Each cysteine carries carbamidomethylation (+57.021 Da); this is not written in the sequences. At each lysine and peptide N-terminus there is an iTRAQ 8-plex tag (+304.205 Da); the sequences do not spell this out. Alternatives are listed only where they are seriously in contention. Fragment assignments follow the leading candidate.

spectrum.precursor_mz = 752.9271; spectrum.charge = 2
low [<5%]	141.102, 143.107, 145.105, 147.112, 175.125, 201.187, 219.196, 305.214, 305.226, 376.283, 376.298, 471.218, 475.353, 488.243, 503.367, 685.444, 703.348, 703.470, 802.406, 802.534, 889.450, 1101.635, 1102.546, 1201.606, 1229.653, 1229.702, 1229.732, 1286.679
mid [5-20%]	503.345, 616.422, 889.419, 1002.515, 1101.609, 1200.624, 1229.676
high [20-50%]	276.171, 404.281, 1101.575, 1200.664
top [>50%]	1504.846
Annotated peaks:
y2+: 276.171
intact tag: 305.214
a1+: 376.283
b1+: 404.281
y4-NH3+: 471.218
a2+: 475.353
y4+: 488.243
b2+: 503.345
b3+: 616.422
b4-H2O+: 685.444
y6+: 703.348
b4+: 703.470
y7+: 802.406
b5+: 802.534
y8+: 889.450
y9+: 1002.515
y10+: 1101.575
b9+: 1229.702
Top hit: VVLSVTNPDTR
Estimated confidence: confident
Modifications: only the fixed ones; Formula: C58[13C]7H113N18[15N]O21; Monoisotopic mass: 1503.8564 Da; Error: -11.1 ppm; Intensity explained: 43%; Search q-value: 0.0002; Measured neutral mass: 1503.840 Da; Residues whose order the peaks leave open: T6-N7, P8-D9, T10-R11

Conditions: The sample was taken from Arachis hypogaea. Sample details: run type: fraction series; material: shell; extract: high-pH reversed-phase peptide fraction; itraq channels: mixed treatment conditions. Cleaved with trypsin. Instrument of acquisition: TripleTOF 5600.